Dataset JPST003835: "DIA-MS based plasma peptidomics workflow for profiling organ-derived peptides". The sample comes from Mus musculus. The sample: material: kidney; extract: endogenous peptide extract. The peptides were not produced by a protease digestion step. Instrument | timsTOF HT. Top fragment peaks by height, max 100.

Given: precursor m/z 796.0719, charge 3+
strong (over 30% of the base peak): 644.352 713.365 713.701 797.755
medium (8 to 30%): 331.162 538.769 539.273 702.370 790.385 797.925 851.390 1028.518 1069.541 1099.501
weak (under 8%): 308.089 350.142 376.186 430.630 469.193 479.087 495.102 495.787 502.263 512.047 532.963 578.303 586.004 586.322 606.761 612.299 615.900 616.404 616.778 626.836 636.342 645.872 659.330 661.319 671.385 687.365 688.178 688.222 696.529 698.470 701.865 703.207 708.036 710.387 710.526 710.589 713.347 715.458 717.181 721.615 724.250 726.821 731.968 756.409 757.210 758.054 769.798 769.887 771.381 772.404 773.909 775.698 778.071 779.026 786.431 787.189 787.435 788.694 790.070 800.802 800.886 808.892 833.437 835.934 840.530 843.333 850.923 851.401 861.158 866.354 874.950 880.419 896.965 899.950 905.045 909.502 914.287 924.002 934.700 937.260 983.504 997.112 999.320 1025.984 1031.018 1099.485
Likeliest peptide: TFPTFKFDDPKFEVIDKPQS
Certainty: very likely, 90%
Modifications: none; Calculated mass: 2385.1893 Da; Error: +1.9 ppm; Bonds covered: 7 of 19; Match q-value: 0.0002; Protein's organism: Mus musculus; Stretches of unproven order: T1-F2, P3-F5, K6-D8, P10-E13, I15-K17, P18-S20
Fragment matches:
ion	m/z
y3	331.162
internal FEV	376.186
internal PKFE	502.263
y11++	644.352
y6	687.365
y12++	701.865
y18+++	713.365
y18+++ isotope	713.701
y7	786.431
prec-H2O+++	790.070
prec-NH3+++	790.385
b13++	800.886
y15++	896.965
b17++	1028.518
y18++	1069.541
b9	1099.501